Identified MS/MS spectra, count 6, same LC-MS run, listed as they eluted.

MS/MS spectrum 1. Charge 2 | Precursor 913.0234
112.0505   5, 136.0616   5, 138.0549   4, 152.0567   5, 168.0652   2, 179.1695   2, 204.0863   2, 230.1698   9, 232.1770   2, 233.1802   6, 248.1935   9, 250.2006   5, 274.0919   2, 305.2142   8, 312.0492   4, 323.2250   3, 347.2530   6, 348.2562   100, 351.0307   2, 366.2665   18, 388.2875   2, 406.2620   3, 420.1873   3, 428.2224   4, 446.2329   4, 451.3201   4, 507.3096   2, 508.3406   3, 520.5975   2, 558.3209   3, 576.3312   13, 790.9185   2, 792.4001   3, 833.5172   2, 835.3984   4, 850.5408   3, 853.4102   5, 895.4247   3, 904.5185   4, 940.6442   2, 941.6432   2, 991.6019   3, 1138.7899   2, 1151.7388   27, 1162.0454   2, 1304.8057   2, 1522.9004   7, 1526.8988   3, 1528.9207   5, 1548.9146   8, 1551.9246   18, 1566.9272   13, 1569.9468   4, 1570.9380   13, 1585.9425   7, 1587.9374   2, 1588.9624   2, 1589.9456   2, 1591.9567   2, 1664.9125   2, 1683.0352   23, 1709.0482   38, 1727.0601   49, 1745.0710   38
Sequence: [TMTpro]-TTS[Phospho]PNK[TMTpro]GK[TMTpro]
Chance of being right: 0.90
Runners-up: none
Chemical formula: C58[13C]21H137N14[15N]6O25P | Mass error: -0.3 ppm | Explained intensity: 13% | Cleavages seen: 6 of 7 | Order not shown by the fragments: P4-N5
Interpreted peaks: 1151.7388 = y5, 576.3312 = b3-H3PO4, 305.2142 = whole tag, 451.3201 = y1, 904.5185 = prec-NH3++, 508.3406 = y2, 406.2620 = b1, 507.3096 = b2, 941.6432 = y3 isotope, 940.6442 = y3

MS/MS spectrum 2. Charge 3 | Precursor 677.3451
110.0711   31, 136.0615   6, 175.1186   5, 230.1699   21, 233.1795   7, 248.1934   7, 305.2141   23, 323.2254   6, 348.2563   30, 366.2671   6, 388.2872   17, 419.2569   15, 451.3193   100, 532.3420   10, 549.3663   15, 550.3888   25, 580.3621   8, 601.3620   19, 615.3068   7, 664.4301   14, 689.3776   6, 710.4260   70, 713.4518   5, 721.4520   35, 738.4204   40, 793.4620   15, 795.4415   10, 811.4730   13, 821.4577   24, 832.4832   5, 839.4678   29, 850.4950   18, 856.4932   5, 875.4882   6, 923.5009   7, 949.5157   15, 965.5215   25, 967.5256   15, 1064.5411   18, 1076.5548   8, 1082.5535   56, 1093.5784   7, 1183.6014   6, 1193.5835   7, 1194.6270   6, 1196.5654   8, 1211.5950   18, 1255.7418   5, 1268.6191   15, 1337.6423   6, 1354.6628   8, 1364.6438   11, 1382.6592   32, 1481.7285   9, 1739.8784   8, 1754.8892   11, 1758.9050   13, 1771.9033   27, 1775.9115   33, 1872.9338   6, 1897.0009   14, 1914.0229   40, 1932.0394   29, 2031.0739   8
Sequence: [TMTpro]-NLS[Phospho]HTQDEGNVK[TMTpro]
Chance of being right: 0.99
Runners-up: none
Chemical formula: C70[13C]14H139N20[15N]4O31P | Mass error: +0.4 ppm | Explained intensity: 49% | Cleavages seen: 10 of 11 | Order not shown by the fragments: S3-H4
Interpreted peaks: 451.3193 = y1, 1082.5535 = b7-H3PO4, 738.4204 = b4-H3PO4, 721.4520 = y4, 1382.6592 = b10-H3PO4, 110.0711 = imm(H), 839.4678 = b5-H3PO4, 965.5215 = y6, 550.3888 = y2, 305.2141 = whole tag, 601.3620 = b3-H3PO4, 850.4950 = y5, 1211.5950 = b8-H3PO4, 967.5256 = b6-H3PO4, 419.2569 = b1, 1268.6191 = b9-H3PO4, 664.4301 = y3, 532.3420 = b2, 1481.7285 = b11-H3PO4, 1076.5548 = y7-NH3, 1093.5784 = y7, 1194.6270 = y8, 832.4832 = y5-H2O

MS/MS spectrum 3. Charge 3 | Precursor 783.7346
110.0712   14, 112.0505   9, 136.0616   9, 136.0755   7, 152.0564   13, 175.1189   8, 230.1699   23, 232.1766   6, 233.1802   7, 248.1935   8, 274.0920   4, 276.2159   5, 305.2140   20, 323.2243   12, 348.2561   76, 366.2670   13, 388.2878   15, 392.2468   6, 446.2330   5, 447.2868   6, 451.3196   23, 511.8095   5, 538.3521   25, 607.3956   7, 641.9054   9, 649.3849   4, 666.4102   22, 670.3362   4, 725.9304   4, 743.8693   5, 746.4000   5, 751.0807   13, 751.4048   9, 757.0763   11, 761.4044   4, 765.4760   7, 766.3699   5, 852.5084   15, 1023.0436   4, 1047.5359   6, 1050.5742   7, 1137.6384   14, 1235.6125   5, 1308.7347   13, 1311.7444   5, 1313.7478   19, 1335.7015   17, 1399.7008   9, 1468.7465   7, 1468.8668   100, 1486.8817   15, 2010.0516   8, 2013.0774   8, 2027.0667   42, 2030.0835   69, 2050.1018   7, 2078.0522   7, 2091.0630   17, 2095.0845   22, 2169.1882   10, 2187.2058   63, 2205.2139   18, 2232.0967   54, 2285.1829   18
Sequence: [TMTpro]-SK[TMTpro]S[Phospho]EDM[Oxidation]DSVQSK[TMTpro]
Chance of being right: 0.95
Runners-up: none
Chemical formula: C76[13C]21H165N18[15N]6O37PS | Mass error: +2.9 ppm | Explained intensity: 18% | Cleavages seen: 7 of 11 | Order not shown by the fragments: K2-D5, M6-D7
Interpreted peaks: 538.3521 = y2, 451.3196 = y1, 666.4102 = y3, 305.2140 = whole tag, 852.5084 = y5, 1137.6384 = b5-H3PO4, 751.0807 = prec-H3PO4+++, 1399.7008 = b7-H3PO4, 765.4760 = y4, 1050.5742 = y7-CH4SO, 447.2868 = b3-H3PO4++, 392.2468 = b1, 1235.6125 = b5, 511.8095 = b4-H3PO4++, 743.8693 = b8-H3PO4++, 649.3849 = y3-NH3

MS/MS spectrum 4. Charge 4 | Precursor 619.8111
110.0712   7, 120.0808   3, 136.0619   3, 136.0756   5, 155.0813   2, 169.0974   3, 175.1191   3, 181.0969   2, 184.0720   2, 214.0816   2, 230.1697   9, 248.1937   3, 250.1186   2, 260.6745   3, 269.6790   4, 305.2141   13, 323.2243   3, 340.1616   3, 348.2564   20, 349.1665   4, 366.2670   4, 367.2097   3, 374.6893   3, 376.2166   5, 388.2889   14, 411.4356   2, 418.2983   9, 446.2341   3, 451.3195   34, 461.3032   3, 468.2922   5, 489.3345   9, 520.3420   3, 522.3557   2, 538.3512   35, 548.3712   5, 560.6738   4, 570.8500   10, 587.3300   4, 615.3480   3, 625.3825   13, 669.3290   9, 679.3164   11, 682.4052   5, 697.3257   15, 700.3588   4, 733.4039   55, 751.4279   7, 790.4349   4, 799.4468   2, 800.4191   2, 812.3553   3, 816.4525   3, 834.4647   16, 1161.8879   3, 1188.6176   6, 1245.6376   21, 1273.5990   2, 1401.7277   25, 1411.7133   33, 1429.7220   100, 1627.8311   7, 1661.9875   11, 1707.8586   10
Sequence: [TMTpro]-IAEDPSRDGPSPTS[Phospho]GSSK[TMTpro]
Chance of being right: 0.90
Runners-up: [TMTpro]-IAEDPSRDGPS[Phospho]PTSGSSK[TMTpro] [0.05]
The site of the modification is ambiguous.
Chemical formula: C88[13C]14H169N24[15N]4O40P | Mass error: +0.5 ppm | Explained intensity: 62% | Cleavages seen: 11 of 17 | From protein: Ryanodine receptor 2 (Ryr2, B0LPN4) | Residues: 2345-2362 | Order not shown by the fragments: E3-D4, P5-D8, P10-S11, P12-T13
Interpreted peaks, taking the likeliest candidate: 1429.7220 = b11, 733.4039 = b4, 538.3512 = y2, 451.3195 = y1, 1411.7133 = b11-H2O, 1401.7277 = a11, 1245.6376 = b9, 305.2141 = whole tag, 625.3825 = y3, 418.2983 = b1, 489.3345 = b2, 1627.8311 = b13, 751.4279 = y5-H3PO4, 1188.6176 = b8, 682.4052 = y4, 376.2166 = y5-H3PO4++, 269.6790 = y2++, 520.3420 = y2-H2O, 260.6745 = y2-H2O++, 155.0813 = internal GP

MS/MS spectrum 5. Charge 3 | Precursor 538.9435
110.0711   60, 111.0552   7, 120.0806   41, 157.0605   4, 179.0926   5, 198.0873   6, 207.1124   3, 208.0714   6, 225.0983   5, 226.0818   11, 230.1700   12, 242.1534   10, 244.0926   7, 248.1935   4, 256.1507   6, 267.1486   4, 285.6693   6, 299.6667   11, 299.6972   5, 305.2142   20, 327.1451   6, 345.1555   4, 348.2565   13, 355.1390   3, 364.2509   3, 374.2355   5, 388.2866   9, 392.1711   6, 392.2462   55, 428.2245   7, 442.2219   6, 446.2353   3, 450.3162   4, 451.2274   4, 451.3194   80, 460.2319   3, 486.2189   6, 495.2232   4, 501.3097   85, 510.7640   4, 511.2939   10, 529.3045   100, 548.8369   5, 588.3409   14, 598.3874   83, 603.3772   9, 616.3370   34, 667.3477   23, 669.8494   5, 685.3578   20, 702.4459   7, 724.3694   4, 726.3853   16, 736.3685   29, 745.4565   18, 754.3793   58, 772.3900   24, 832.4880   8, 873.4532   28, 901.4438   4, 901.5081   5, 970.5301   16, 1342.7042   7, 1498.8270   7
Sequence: [TMTpro]-SHSS[Phospho]SFFK[TMTpro]
Chance of being right: 0.90
Runners-up: [TMTpro]-SHS[Phospho]SSFFK[TMTpro] [0.05]
The site of the modification is ambiguous.
Chemical formula: C58[13C]14H110N13[15N]4O22P | Mass error: -0.8 ppm | Explained intensity: 65% | Cleavages seen: 7 of 7 | From protein: D-dopachrome decarboxylase (Ddt, P80254) | Residues: 76-83 | Order not shown by the fragments: none
Interpreted peaks, taking the likeliest candidate: 529.3045 = b2, 501.3097 = a2, 598.3874 = y2, 451.3194 = y1, 110.0711 = imm(H), 392.2462 = b1, 120.0806 = imm(F), 616.3370 = b3, 772.3900 = b5-H3PO4, 305.2142 = whole tag, 685.3578 = b4-H3PO4, 745.4565 = y3, 588.3409 = a3, 299.6667 = b3-H2O++, 511.2939 = b2-H2O, 832.4880 = y4, 392.1711 = b4++, 256.1507 = b2-H2O++, 901.5081 = y5-H3PO4, 299.6972 = y2++, 225.0983 = internal HS, 460.2319 = b6-H3PO4++, 364.2509 = a1

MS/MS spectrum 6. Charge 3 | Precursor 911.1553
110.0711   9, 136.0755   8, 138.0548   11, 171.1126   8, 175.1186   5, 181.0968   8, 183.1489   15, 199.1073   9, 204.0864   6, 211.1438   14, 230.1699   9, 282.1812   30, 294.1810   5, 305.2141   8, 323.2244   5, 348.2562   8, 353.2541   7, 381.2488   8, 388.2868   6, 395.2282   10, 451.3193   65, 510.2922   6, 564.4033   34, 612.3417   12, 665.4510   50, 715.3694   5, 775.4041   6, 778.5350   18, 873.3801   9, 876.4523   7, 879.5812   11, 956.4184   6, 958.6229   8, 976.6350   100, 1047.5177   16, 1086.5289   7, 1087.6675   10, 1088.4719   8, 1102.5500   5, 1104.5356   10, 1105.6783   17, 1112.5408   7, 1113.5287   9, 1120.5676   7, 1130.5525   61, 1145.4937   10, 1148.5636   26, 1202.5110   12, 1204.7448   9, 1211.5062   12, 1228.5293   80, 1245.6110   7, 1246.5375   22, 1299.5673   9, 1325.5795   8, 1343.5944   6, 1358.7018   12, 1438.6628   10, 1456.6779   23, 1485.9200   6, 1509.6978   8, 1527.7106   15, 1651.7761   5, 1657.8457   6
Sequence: [TMTpro]-TS[Phospho]HYTNGTPLAVEPTLTIK[TMTpro]
Chance of being right: 0.98
Runners-up: none
Chemical formula: C107[13C]14H198N25[15N]4O39P | Mass error: -1.8 ppm | Explained intensity: 78% | Cleavages seen: 14 of 18 | From protein: Neuropilin (Nrp2, A0A8I6AH16) | Residues: 874-892 | Order not shown by the fragments: T1-Y4, T5-N6
Interpreted peaks: 976.6350 = y6, 1228.5293 = b8-H2O, 451.3193 = y1, 665.4510 = y3, 564.4033 = y2, 282.1812 = internal PLA, 1148.5636 = b8-H3PO4, 1456.6779 = b10, 1246.5375 = b8, 778.5350 = y4, 1105.6783 = y7, 1047.5177 = b7-H3PO4, 183.1489 = internal PL-CO, 1527.7106 = b11, 211.1438 = internal PL, 1358.7018 = b10-H3PO4, 612.3417 = b3-H3PO4, 879.5812 = y5, 1145.4937 = b7, 1087.6675 = y7-H2O, 1438.6628 = b10-H2O, 199.1073 = internal TP, 110.0711 = imm(H), 873.3801 = b4, 1204.7448 = y8, 181.0968 = internal TP-H2O, 1088.4719 = b6, 171.1126 = internal AV, 381.2488 = internal PLAV, 136.0755 = imm(Y), 1509.6978 = b11-H2O, 305.2141 = whole tag, 958.6229 = y6-H2O, 1325.5795 = b9-H2O, 1245.6110 = b9-H3PO4, 876.4523 = b5-H3PO4, 775.4041 = b4-H3PO4, 510.2922 = internal PLAVE, 1657.8457 = b13-H3PO4, 1485.9200 = y11, 1343.5944 = b9, 956.4184 = b5-H2O, 715.3694 = b11-H3PO4++

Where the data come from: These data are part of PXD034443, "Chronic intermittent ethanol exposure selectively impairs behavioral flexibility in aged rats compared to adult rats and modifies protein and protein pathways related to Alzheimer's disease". The material is from Rattus norvegicus. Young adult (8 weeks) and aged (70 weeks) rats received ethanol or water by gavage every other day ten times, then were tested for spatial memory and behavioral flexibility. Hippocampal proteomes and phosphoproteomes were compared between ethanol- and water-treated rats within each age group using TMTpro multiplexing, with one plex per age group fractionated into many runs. Recorded for this sample: material: hippocampus; time: aged (70 weeks old at start); extract: phosphopeptide enrichment; tmt mix: ethanol gavage and water gavage rats; fraction: 5. The protein sample was treated with trypsin for digestion. The mass spectrometer was Q Exactive HF.